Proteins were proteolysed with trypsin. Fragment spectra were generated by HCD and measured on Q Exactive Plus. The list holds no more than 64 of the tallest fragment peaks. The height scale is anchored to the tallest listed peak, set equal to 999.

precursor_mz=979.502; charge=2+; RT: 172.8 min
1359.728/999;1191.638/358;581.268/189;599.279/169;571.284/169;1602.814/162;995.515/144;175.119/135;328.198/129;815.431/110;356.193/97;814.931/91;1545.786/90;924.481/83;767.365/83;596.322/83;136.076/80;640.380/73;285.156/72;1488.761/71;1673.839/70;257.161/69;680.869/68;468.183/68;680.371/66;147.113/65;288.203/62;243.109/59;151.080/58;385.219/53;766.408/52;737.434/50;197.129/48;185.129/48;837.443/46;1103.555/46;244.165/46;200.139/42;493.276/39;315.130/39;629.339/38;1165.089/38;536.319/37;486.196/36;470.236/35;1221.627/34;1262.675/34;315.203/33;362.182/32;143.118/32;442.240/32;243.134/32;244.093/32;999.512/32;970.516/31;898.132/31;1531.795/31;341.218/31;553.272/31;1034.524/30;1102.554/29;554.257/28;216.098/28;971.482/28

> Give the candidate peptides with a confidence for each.
GGGIAGGEPAPVASATETFLR, 99%

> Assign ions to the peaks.
y1 (175.119), int IA (185.129), int PV (197.129), int GGE (244.093), a4 (257.161), b4 (285.156), y2 (288.203), int AGGE (315.130), a5 (328.198), b5 (356.193), a7 (442.240), b7 (470.236), y4 (536.319), a8 (571.284), b8-H2O (581.268), y11++ (596.322), b8 (599.279), y13++ (680.371), y13++ iso1 (680.869), y6 (766.408), b10 (767.365), y7 (837.443), y8 (924.481), y9 (995.515), b13 (1034.524), b14-H2O (1103.555), y11 (1191.638), y12 (1262.675), y13 (1359.728), y14 (1488.761), y15 (1545.786), y16 (1602.814), y17 (1673.839)

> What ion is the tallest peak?
m/z 1359.728, ion y13, the last 13 residues (PAPVASATETFLR), charge 1+.

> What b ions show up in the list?
b4, b5, b7, b8, b10 and b13.

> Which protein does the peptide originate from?
Probable E3 ubiquitin-protein ligase HERC2 (HERC2, Q9VR91), residues 459 to 479.

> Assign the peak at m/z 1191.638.
The ion y11 gives the peak at m/z 1191.638; it corresponds to the last 11 residues (PVASATETFLR), charge 1+.